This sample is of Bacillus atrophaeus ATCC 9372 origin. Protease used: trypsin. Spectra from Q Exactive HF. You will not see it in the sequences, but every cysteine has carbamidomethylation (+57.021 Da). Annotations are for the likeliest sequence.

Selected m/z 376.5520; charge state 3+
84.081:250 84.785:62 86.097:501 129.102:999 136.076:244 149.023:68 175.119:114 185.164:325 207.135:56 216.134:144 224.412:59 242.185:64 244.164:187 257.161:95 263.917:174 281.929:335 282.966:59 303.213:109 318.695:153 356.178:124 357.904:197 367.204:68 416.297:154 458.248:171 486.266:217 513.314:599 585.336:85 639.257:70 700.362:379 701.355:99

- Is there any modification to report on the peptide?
  No reportable modification.

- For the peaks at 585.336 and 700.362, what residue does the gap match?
  The step is 115.026; aspartate (D) has residue mass 115.027 and matches it.

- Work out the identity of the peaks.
  imm K-NH3 84.081, imm L/I 86.097, y1-H2O 129.102, a2 185.164, y2 244.164, y9(2+) 458.248, y5 486.266, y6 585.336, y7 700.362

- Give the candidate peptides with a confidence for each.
  VISKDVGANPK
Reliability: 0.99